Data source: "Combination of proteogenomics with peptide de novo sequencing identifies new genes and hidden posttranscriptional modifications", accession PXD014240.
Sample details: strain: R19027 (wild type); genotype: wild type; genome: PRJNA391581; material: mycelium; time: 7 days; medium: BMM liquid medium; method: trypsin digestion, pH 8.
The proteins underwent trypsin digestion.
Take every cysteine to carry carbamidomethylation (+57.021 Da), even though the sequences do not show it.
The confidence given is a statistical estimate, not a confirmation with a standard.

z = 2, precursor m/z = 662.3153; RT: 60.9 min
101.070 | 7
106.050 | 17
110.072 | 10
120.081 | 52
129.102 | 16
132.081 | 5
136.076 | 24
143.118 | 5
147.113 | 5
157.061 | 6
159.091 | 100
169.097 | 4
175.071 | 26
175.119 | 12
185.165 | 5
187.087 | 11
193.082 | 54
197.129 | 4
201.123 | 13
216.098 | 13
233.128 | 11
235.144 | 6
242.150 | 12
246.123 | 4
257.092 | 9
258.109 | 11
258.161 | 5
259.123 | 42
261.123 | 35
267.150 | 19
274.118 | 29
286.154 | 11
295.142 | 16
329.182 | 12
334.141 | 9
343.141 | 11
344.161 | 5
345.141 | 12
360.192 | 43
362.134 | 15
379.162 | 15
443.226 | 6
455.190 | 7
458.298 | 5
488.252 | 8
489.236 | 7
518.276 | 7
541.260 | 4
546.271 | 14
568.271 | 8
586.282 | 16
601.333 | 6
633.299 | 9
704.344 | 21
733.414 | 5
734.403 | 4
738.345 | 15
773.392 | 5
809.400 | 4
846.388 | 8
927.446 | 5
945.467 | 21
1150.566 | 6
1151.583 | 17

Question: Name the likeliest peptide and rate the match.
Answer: GAISQEPYVWSS (very high)

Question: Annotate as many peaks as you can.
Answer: 101.070 is a2, 106.050 is y1, 136.076 is imm Y, 159.091 is imm W, 175.071 is y2-H2O, 193.082 is y2, 242.150 is b3, 329.182 is b4, 345.141 is SQE internal, 360.192 is PYV internal, 379.162 is y3, 489.236 is EPYV internal, 546.271 is PYVW internal, 568.271 is b6-H2O, 586.282 is b6, 633.299 is PYVWS internal, 738.345 is y6, 945.467 is b9

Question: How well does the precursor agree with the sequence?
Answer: The deviation from the calculated m/z of 662.3144 is +1.3 ppm.

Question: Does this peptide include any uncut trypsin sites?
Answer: Missed sites: 0.

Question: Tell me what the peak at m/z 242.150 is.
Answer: m/z 242.150 is b3: the first 3 residues (GAI), charge 1+.

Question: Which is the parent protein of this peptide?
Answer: alpha-glucosidase (SMACR_05780, A0A8S8ZEP9), residues 927 to 938.